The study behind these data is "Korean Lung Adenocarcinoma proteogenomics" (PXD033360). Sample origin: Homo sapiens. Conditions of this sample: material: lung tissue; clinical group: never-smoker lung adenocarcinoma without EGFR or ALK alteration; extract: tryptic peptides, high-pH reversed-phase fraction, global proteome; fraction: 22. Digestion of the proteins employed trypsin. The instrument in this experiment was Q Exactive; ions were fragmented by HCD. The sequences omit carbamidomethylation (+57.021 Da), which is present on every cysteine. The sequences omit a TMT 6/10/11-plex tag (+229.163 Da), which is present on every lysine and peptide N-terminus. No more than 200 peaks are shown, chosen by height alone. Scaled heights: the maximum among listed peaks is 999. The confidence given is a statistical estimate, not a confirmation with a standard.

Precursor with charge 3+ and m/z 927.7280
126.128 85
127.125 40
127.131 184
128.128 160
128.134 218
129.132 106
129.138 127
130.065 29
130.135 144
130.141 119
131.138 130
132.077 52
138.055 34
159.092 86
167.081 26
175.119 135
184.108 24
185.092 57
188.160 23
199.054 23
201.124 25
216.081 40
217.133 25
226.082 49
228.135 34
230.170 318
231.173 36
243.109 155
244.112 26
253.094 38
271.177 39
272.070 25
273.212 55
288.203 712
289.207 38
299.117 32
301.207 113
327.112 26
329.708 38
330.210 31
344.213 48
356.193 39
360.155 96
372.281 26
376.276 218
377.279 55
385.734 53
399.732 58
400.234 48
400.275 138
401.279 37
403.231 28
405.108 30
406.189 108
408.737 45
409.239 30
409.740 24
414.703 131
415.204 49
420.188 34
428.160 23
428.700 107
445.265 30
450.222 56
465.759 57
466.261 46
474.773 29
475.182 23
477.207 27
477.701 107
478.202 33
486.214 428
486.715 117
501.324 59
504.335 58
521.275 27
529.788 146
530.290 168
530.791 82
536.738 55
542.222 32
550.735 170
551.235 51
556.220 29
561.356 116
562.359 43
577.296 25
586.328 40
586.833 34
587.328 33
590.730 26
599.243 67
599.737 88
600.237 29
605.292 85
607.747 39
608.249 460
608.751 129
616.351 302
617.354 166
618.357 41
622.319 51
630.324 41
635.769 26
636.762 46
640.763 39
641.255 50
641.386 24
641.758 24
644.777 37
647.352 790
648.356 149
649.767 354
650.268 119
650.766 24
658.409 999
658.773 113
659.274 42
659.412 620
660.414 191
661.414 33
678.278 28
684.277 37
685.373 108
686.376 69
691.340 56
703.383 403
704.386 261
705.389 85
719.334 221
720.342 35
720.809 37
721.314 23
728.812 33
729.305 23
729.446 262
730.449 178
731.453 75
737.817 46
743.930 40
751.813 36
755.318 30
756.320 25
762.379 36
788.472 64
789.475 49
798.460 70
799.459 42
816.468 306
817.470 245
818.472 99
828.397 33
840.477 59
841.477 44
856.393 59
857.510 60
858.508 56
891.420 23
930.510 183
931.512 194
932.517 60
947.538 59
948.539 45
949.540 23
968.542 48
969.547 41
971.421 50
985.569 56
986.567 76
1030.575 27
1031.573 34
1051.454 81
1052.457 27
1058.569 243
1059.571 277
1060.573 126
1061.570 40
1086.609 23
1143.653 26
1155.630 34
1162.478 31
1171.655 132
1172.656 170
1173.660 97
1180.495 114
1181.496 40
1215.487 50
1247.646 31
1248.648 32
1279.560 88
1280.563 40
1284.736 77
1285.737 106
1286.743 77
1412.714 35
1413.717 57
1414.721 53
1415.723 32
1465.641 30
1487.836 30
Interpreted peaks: 175.12 is y1 +R, 288.20 is y2 +L, 403.23 is y3 +D, 647.35 is y5 +PF, 762.38 is y6 +D, 891.42 is y7 +E, 1051.45 is y8 +C, 1180.50 is y9 +E, 1279.56 is y10 +V, 1465.64 is y11 +W, 344.21 is b1 +N, 445.27 is b2 +T, 605.29 is b3 +C, 719.33 is b4 +N, 856.39 is b5 +H, 428.70 is b5²⁺, 971.42 is b6 +D, 486.21 is b6²⁺, 550.74 is b7²⁺ +E, 1215.49 is b8 +D, 608.25 is b8²⁺, 658.77 is b9²⁺ +T, 751.81 is b10²⁺ +W, 271.18 is y2-NH3, 630.32 is y5-NH3, 1162.48 is y9-H2O, 420.19 is b5-NH3²⁺, 477.21 is b6-H2O²⁺, 477.70 is b6-NH3²⁺, 542.22 is b7-NH3²⁺, 599.24 is b8-H2O²⁺, 599.74 is b8-NH3²⁺, 649.77 is b9-H2O²⁺, 577.30 is a3, 691.34 is a4, 828.40 is a5, 360.16 is DPF internal, 405.11 is CED internal, 475.18 is DPFD internal, 159.09 is immonium W, 230.17 is whole tag, 126.13 is tag reporter, 127.13 is tag reporter, 127.13 is tag reporter, 128.13 is tag reporter, 128.13 is tag reporter, 129.13 is tag reporter, 129.14 is tag reporter, 130.14 is tag reporter, 130.14 is tag reporter, 131.14 is tag reporter, 231.17 is whole tag isotope, 289.21 is y2 isotope, 478.20 is b6-NH3²⁺ isotope, 486.72 is b6²⁺ isotope, 551.24 is b7²⁺ isotope, 600.24 is b8-NH3²⁺ isotope, 608.75 is b8²⁺ isotope, 648.36 is y5 isotope, 650.27 is b9-H2O²⁺ isotope, 650.77 is b9-H2O²⁺ 2nd isotope, 659.27 is b9²⁺ isotope, 720.34 is b4 isotope, 1052.46 is y8 isotope, 1181.50 is y9 isotope, 1280.56 is y10 isotope
Candidate peptides:
1. NTCNHDEDTWVECEDPFDLR	0.99
Elemental formula: C113[13C]4H170N31[15N]O43S2 | Monoisotopic mass: 2780.1645 Da | Precursor error: -0.9 ppm | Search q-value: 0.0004 | Precursor neutral mass: 2780.162 Da | Order taken from the database: P16-F17